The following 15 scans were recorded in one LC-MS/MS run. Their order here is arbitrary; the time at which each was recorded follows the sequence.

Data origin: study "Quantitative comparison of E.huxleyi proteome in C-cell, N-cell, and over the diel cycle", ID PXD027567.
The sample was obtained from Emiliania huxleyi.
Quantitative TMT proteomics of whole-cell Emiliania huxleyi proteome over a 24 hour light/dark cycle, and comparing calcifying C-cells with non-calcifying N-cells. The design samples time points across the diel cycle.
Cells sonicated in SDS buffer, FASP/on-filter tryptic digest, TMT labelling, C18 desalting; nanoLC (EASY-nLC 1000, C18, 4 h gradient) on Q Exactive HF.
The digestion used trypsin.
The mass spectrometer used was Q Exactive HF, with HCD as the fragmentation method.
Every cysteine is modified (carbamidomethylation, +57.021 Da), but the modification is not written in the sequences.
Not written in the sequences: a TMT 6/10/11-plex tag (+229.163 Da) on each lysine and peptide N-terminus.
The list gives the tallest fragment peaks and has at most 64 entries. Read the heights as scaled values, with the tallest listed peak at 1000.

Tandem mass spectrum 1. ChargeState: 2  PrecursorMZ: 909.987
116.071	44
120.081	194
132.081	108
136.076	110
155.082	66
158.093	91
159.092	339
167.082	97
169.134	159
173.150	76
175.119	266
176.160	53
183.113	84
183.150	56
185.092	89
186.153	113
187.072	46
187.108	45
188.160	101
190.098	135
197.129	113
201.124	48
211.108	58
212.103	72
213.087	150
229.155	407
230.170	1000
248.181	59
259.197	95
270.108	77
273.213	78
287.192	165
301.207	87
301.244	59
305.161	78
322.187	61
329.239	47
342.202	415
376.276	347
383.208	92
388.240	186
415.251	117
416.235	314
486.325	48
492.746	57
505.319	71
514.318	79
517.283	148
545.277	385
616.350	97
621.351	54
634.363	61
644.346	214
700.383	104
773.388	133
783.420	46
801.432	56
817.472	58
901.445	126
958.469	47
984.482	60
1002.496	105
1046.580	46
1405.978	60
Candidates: {"GEEVEQTPVWLFR": 0.99}
Peak identities: {"120.081": "imm F", "158.093": "y1-NH3", "159.092": "imm W", "175.119": "y1", "230.170": "cleaved tag", "259.197": "a1", "287.192": "b1", "305.161": "y2-NH3", "322.187": "y2", "383.208": "internal-PVW", "388.240": "a2", "416.235": "b2", "517.283": "a3", "545.277": "b3", "616.350": "a4", "621.351": "y4", "644.346": "b4", "773.388": "b5", "817.472": "y6", "901.445": "b6", "984.482": "b7-H2O", "1002.496": "b7", "1046.580": "y8"}
RT (min): 186.6

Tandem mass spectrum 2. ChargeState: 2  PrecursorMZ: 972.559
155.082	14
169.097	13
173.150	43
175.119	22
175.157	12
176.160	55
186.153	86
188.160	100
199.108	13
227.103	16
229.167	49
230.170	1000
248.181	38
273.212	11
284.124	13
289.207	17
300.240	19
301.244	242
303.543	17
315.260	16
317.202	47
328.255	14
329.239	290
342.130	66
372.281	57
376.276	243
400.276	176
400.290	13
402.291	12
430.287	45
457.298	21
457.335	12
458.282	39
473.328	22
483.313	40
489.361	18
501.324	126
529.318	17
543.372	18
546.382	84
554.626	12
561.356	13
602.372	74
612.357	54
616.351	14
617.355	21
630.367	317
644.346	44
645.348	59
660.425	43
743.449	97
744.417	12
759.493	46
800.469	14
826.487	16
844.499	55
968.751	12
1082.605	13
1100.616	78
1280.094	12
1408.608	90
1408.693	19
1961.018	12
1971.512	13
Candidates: {"VATELTPEDVNGLK": 0.99}
Peak identities: {"199.108": "internal-TP", "227.103": "internal-PE", "230.170": "cleaved tag", "301.244": "a1", "329.239": "b1", "342.130": "internal-PED", "372.281": "a2", "376.276": "y1", "400.276": "b2", "473.328": "a3", "483.313": "b3-H2O", "489.361": "y2", "501.324": "b3", "546.382": "y3", "602.372": "a4", "612.357": "b4-H2O", "630.367": "b4", "660.425": "y4", "743.449": "b5", "759.493": "y5", "826.487": "b6-H2O", "844.499": "b6", "1082.605": "y8-H2O", "1100.616": "y8"}
RT (min): 160.3

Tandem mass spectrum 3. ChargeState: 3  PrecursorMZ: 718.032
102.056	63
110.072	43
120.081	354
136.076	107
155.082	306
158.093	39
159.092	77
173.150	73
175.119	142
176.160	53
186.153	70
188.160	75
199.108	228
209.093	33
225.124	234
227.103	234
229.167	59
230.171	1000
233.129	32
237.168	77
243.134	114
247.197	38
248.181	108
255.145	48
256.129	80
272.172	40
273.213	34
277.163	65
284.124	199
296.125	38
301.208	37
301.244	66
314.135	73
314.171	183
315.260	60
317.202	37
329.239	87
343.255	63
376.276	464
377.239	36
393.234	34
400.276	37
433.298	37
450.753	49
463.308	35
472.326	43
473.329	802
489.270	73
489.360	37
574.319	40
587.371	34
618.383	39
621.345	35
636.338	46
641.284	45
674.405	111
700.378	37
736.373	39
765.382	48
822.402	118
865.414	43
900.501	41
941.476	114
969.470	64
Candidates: {"VCFEGFPGEPESNPK": 0.99}
Peak identities: {"102.056": "imm E", "120.081": "imm F", "230.171": "cleaved tag", "237.168": "y2(2+)", "284.124": "internal-PGE", "296.125": "internal-PES-H2O", "301.244": "a1", "314.135": "internal-PES", "329.239": "b1", "376.276": "y1", "450.753": "y6(2+)", "473.329": "y2", "489.270": "b2", "587.371": "y3", "636.338": "b3", "674.405": "y4", "765.382": "b4", "822.402": "b5", "900.501": "y6", "941.476": "a6", "969.470": "b6"}
RT (min): 163.0

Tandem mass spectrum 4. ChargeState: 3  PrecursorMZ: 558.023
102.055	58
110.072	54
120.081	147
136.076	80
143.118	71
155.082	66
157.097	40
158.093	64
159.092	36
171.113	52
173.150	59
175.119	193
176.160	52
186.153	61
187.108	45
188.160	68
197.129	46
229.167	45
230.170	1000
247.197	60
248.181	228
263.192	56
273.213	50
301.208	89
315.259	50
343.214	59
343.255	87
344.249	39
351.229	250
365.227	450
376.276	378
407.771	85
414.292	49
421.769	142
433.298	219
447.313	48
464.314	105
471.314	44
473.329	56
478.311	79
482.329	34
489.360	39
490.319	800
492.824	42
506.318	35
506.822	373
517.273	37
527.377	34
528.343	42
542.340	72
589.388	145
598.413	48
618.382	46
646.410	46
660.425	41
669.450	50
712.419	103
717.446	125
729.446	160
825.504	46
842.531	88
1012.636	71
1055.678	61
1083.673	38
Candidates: {"RLTELIGAVGGK": 0.99}
Peak identities: {"102.055": "imm E", "143.118": "internal-IG-CO", "157.097": "internal-VG", "171.113": "internal-IG", "230.170": "cleaved tag", "365.227": "b4(2+)", "376.276": "y1", "421.769": "b5(2+)", "433.298": "y2", "478.311": "b6(2+)", "482.329": "b2-NH3", "490.319": "y3", "506.822": "b7(2+)", "542.340": "b8(2+)", "589.388": "y4", "660.425": "y5", "712.419": "b4-NH3", "717.446": "y6", "729.446": "b4", "825.504": "b5-NH3", "842.531": "b5", "1012.636": "b7", "1055.678": "a8", "1083.673": "b8"}
RT (min): 157.0

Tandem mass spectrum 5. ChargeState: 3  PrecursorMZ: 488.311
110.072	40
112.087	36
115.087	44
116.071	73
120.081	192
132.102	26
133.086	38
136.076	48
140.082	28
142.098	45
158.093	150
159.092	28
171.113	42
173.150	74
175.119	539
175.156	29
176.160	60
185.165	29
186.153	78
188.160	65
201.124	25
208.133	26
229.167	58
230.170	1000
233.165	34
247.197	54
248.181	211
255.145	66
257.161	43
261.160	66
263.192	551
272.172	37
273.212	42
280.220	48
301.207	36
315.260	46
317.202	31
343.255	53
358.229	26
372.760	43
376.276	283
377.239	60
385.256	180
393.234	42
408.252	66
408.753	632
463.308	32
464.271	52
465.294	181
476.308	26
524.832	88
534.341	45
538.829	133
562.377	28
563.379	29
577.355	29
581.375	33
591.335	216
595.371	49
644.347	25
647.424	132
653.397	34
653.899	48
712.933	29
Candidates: {"KNDLFLVR": 0.99}
Peak identities: {"112.087": "imm R-NH3", "120.081": "imm F", "158.093": "y1-NH3", "175.119": "y1", "230.170": "cleaved tag", "257.161": "y2-NH3", "408.753": "b3(2+)", "465.294": "b4(2+)", "534.341": "y4", "538.829": "b5(2+)", "595.371": "b6(2+)", "647.424": "y5"}
RT (min): 114.6

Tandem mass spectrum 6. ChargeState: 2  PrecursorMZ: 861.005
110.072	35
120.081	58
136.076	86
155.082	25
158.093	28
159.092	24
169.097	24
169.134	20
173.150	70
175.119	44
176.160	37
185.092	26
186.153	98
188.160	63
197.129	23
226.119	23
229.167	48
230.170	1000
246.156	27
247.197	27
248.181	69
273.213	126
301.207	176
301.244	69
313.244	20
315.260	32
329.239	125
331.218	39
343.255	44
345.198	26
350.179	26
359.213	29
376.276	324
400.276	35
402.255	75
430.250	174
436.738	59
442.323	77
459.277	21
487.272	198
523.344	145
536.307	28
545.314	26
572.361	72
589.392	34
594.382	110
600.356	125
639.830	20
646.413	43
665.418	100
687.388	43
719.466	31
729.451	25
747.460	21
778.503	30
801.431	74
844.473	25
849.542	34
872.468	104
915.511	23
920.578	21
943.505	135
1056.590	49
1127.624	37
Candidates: {"AEGLSNAAIAAFK": 0.99}
Peak identities: {"120.081": "imm F", "230.170": "cleaved tag", "273.213": "a1", "301.207": "b1", "376.276": "y1", "402.255": "a2", "430.250": "b2", "459.277": "a3", "487.272": "b3", "523.344": "y2", "572.361": "a4", "594.382": "y3", "600.356": "b4", "665.418": "y4", "687.388": "b5", "778.503": "y5", "801.431": "b6", "844.473": "a7", "849.542": "y6", "872.468": "b7", "915.511": "a8", "920.578": "y7", "943.505": "b8", "1056.590": "b9", "1127.624": "b10"}
RT (min): 170.3

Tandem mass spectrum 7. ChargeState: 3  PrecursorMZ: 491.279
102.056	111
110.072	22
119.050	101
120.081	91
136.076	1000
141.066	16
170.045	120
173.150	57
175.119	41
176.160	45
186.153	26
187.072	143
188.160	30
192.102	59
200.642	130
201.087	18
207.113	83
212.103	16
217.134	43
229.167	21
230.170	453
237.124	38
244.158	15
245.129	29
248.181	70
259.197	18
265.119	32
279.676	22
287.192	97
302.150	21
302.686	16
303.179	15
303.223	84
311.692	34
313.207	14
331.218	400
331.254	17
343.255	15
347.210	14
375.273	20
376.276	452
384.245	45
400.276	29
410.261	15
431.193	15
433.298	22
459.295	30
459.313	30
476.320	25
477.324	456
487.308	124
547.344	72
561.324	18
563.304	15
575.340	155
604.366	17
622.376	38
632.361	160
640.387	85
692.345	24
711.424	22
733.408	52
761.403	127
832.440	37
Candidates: {"TPFGEAYTK": 0.99}
Peak identities: {"102.056": "imm E", "120.081": "imm F", "136.076": "imm Y", "187.072": "internal-GE", "201.087": "internal-EA", "217.134": "internal-PF-CO", "230.170": "cleaved tag", "237.124": "internal-YT-CO", "245.129": "internal-PF", "265.119": "internal-YT", "302.150": "internal-PFG", "303.223": "a1", "311.692": "y3-H2O(2+)", "331.218": "b1", "347.210": "y4-H2O(2+)", "376.276": "y1", "400.276": "a2", "410.261": "b2-H2O", "431.193": "internal-PFGE", "459.313": "y2-H2O", "477.324": "y2", "547.344": "a3", "575.340": "b3", "604.366": "a4", "622.376": "y3-H2O", "632.361": "b4", "640.387": "y3", "711.424": "y4", "733.408": "a5", "761.403": "b5", "832.440": "b6"}
RT (min): 106.3

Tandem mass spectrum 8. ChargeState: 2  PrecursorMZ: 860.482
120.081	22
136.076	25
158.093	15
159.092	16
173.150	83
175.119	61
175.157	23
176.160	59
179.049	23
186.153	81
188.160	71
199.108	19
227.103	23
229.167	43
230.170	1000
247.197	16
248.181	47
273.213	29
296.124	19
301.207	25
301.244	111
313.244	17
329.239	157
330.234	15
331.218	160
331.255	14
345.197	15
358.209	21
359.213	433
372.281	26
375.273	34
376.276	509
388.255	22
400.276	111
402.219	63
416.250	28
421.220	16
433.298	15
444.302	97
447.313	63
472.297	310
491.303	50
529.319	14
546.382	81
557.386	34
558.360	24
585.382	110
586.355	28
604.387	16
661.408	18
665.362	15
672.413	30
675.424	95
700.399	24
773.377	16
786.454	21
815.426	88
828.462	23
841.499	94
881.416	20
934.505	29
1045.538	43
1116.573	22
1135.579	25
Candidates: {"ELISNGSDALDK": 0.99}
Peak identities: {"230.170": "cleaved tag", "331.218": "a1", "359.213": "b1", "376.276": "y1", "444.302": "a2", "472.297": "b2", "491.303": "y2", "557.386": "a3", "585.382": "b3", "604.387": "y3", "672.413": "b4", "675.424": "y4", "786.454": "b5", "934.505": "y7", "1045.538": "b8", "1116.573": "b9", "1135.579": "y9"}
RT (min): 124.1

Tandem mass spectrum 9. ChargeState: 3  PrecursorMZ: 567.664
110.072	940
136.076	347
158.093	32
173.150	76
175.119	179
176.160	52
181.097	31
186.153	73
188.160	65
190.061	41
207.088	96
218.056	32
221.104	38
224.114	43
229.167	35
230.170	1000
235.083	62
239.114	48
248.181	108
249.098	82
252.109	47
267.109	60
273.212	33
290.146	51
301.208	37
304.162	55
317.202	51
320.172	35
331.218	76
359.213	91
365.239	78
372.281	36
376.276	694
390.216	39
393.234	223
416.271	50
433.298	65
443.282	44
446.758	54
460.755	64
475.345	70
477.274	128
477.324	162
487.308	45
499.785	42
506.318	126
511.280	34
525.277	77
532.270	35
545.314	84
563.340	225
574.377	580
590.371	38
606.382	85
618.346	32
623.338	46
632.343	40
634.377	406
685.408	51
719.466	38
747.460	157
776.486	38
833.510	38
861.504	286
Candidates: {"YIGALNHEPTK": 0.99}
Peak identities: {"110.072": "imm H", "136.076": "imm Y", "224.114": "internal-NH-CO", "230.170": "cleaved tag", "239.114": "internal-HE-CO", "249.098": "internal-HE-H2O", "252.109": "internal-NH", "267.109": "internal-HE", "365.239": "a1", "376.276": "y1", "393.234": "b1", "477.324": "y2", "499.785": "b7(2+)", "506.318": "b2", "563.340": "b3", "574.377": "y3", "606.382": "a4", "634.377": "b4", "685.408": "y4-H2O", "719.466": "a5", "747.460": "b5", "833.510": "a6", "861.504": "b6"}
RT (min): 82.3

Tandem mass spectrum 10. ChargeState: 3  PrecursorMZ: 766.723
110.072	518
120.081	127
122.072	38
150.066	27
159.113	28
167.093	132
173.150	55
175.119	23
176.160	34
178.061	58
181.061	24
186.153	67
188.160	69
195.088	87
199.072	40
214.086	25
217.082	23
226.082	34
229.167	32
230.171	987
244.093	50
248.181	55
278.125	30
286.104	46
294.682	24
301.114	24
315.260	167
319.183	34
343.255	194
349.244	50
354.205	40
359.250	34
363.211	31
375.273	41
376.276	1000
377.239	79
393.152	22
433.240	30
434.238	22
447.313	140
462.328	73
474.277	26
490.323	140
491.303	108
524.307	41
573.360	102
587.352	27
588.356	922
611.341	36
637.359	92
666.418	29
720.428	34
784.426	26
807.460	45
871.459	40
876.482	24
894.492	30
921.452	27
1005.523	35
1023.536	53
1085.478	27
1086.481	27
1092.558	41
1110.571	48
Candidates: {"IFM[+15.9949]FSSESVNEGHPDK": 0.99}
Peak identities: {"110.072": "imm H", "120.081": "imm F", "167.093": "internal-GH-CO", "195.088": "internal-GH", "199.072": "internal-SE-H2O", "217.082": "internal-SE", "226.082": "internal-NE-H2O", "230.171": "cleaved tag", "244.093": "internal-NE", "294.682": "y3(2+)", "301.114": "internal-NEG", "315.260": "a1", "343.255": "b1", "354.205": "y4-H2O(2+)", "359.250": "y1-NH3", "363.211": "y4(2+)", "376.276": "y1", "462.328": "a2", "474.277": "y2-NH3", "490.323": "b2", "491.303": "y2", "573.360": "b3-CH4SO", "588.356": "y3", "637.359": "b3", "720.428": "b4-CH4SO", "784.426": "b4", "807.460": "b5-CH4SO", "871.459": "b5", "894.492": "b6-CH4SO", "1023.536": "b7-CH4SO", "1110.571": "b8-CH4SO"}
RT (min): 138.6

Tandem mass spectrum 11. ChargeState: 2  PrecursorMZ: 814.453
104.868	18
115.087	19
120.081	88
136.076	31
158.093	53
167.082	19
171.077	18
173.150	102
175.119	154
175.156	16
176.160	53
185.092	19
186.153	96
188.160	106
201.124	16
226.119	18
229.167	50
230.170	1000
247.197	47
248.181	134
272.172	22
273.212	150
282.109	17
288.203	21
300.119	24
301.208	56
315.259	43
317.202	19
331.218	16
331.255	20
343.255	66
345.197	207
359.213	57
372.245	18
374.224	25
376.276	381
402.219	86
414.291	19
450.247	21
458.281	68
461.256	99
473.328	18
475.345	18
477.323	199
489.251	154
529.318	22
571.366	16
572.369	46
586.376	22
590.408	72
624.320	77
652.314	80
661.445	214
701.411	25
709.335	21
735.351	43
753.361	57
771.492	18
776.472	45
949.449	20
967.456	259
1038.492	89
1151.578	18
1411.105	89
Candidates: {"DGSYTVDALTK": 0.99}
Peak identities: {"136.076": "imm Y", "201.124": "internal-TV", "230.170": "cleaved tag", "317.202": "a1", "345.197": "b1", "374.224": "a2", "376.276": "y1", "402.219": "b2", "461.256": "a3", "477.323": "y2", "489.251": "b3", "590.408": "y3", "624.320": "a4", "652.314": "b4", "661.445": "y4", "735.351": "b5-H2O", "753.361": "b5", "776.472": "y5", "949.449": "b7-H2O", "967.456": "b7", "1038.492": "b8", "1151.578": "b9"}
RT (min): 118.6

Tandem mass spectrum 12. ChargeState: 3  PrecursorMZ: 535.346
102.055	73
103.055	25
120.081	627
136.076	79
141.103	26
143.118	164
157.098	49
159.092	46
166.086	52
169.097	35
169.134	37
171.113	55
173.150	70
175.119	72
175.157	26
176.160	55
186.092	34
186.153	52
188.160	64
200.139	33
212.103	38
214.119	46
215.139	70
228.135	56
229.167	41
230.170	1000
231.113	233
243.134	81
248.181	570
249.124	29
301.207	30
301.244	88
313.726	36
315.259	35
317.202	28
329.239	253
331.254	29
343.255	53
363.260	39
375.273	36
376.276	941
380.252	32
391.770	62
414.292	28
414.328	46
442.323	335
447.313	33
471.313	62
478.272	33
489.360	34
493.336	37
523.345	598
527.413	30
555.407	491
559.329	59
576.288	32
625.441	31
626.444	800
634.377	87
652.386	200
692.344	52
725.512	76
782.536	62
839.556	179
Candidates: {"VLLAVGGLEFK": 0.99}
Peak identities: {"102.055": "imm E", "120.081": "imm F", "143.118": "internal-AV-CO", "157.098": "internal-VG", "171.113": "internal-AV", "214.119": "internal-VGG", "215.139": "internal-LE-CO", "228.135": "internal-AVG", "230.170": "cleaved tag", "243.134": "internal-LE", "301.244": "a1", "329.239": "b1", "376.276": "y1", "414.328": "a2", "442.323": "b2", "523.345": "y2", "527.413": "a3", "555.407": "b3", "626.444": "b4", "634.377": "y3-H2O", "652.386": "y3", "725.512": "b5", "782.536": "b6", "839.556": "b7"}
RT (min): 219.2

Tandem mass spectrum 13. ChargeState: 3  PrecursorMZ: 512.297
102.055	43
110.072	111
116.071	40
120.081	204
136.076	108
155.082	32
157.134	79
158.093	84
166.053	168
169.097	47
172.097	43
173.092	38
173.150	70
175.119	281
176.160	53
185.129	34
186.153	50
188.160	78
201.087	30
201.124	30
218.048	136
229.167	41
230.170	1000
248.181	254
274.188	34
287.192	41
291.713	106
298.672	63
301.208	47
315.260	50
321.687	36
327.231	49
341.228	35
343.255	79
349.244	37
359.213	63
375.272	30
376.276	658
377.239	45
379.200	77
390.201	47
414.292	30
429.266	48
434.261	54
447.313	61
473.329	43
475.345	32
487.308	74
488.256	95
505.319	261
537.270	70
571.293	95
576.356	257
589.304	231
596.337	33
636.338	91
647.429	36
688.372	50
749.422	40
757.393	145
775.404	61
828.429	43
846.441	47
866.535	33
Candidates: {"EETVSALAEK": 0.99}
Peak identities: {"102.055": "imm E", "230.170": "cleaved tag", "359.213": "b1", "376.276": "y1", "487.308": "y2-H2O", "488.256": "b2", "505.319": "y2", "571.293": "b3-H2O", "576.356": "y3", "589.304": "b3", "688.372": "b4", "757.393": "b5-H2O", "775.404": "b5", "828.429": "b6-H2O", "846.441": "b6"}
RT (min): 105.9

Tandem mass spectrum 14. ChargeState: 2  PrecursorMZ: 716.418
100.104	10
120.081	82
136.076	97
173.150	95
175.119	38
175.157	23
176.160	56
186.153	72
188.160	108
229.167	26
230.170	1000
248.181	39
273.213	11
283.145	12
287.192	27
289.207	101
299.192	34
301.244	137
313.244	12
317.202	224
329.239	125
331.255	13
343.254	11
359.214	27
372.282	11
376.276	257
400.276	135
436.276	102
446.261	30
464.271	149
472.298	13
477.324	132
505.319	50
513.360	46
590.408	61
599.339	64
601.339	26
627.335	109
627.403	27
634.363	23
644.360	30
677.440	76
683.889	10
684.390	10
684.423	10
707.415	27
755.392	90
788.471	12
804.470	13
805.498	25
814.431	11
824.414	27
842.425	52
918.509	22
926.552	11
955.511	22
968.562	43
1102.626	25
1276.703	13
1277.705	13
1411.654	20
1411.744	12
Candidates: {"SFYQSLTK": 0.99}
Peak identities: {"120.081": "imm F", "136.076": "imm Y", "230.170": "cleaved tag", "289.207": "a1", "317.202": "b1", "376.276": "y1", "436.276": "a2", "446.261": "b2-H2O", "464.271": "b2", "477.324": "y2", "590.408": "y3", "599.339": "a3", "627.335": "b3", "677.440": "y4", "707.415": "precursor-H2O(2+)", "755.392": "b4", "788.471": "y5-NH3", "805.498": "y5", "814.431": "a5", "824.414": "b5-H2O", "842.425": "b5", "955.511": "b6", "968.562": "y6"}
RT (min): 123.5

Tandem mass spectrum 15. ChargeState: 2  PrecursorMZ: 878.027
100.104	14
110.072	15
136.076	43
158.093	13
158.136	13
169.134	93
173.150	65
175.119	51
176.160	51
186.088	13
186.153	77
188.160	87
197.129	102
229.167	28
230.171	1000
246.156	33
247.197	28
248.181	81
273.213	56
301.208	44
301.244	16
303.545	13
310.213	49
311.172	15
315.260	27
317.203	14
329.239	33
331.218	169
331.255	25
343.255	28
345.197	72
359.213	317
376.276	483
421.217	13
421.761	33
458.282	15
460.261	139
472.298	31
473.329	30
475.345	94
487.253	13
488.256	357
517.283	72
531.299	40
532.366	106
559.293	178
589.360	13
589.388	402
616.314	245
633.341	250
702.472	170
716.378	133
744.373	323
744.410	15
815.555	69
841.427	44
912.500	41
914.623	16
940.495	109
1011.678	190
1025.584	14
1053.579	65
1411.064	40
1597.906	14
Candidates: {"EEAGQPVIIGGVK": 0.99}
Peak identities: {"158.093": "internal-GQ-CO", "169.134": "internal-PV-CO", "186.088": "internal-GQ", "197.129": "internal-PV", "230.171": "cleaved tag", "310.213": "internal-PVI", "331.218": "a1", "359.213": "b1", "376.276": "y1", "460.261": "a2", "475.345": "y2", "488.256": "b2", "531.299": "a3", "532.366": "y3", "559.293": "b3", "589.388": "y4", "616.314": "b4", "702.472": "y5", "716.378": "a5", "744.373": "b5", "815.555": "y6", "841.427": "b6", "912.500": "a7", "914.623": "y7", "940.495": "b7", "1011.678": "y8", "1025.584": "a8", "1053.579": "b8"}
RT (min): 124.3